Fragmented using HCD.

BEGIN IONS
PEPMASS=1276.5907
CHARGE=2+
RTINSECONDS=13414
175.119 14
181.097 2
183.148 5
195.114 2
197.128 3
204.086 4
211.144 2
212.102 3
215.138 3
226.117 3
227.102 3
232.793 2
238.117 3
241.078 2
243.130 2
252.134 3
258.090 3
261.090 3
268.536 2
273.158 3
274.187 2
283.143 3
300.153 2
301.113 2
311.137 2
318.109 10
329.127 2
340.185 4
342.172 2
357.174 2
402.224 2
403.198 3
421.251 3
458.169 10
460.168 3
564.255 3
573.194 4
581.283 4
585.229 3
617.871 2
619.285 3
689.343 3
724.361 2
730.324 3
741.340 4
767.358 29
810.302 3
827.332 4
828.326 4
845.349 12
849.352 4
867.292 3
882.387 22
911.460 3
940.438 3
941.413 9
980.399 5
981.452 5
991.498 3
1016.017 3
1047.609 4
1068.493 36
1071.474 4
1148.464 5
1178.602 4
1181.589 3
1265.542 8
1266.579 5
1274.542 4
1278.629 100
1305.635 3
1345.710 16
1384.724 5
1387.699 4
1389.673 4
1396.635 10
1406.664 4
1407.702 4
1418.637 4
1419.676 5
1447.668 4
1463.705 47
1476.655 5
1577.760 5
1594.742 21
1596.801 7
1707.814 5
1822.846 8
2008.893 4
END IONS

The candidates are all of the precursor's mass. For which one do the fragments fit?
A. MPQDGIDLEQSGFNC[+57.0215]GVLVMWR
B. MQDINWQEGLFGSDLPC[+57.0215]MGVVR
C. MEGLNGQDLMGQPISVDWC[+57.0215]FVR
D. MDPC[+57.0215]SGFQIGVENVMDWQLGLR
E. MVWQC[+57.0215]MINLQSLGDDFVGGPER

Result: C, MEGLNGQDLMGQPISVDWC[+57.0215]FVR. Matched b and y ions: 2 for A, 2 for B, 20 for C, 1 for D and 3 for E.

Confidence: 99%
Peak assignments:
  175.119 y1+
  183.148 int(PI-CO)
  211.144 int(PI)
  226.117 int(QP)
  261.090 b2+
  274.187 y2+
  300.153 int(EGL)
  301.113 int(GQD)
  318.109 b3+
  342.172 int(GLNG)
  357.174 int(QDL)
  421.251 y3+
  564.255 y4-NH3+
  581.283 y4+
  585.229 b6-NH3+
  730.324 b7+
  767.358 y5+
  827.332 b8-H2O+
  828.326 b8-NH3+
  845.349 b8+
  882.387 y6+
  940.438 b9-H2O+
  941.413 b9-NH3+
  981.452 y7+
  1068.493 y8+
  1071.474 b10-H2O+
  1181.589 y9+
  1274.542 b12+
  1278.629 y10+
  1389.673 y11-NH3+
  1406.664 y11+
  1463.705 y12+
  1594.742 y13+
  1707.814 y14+
  1822.846 y15+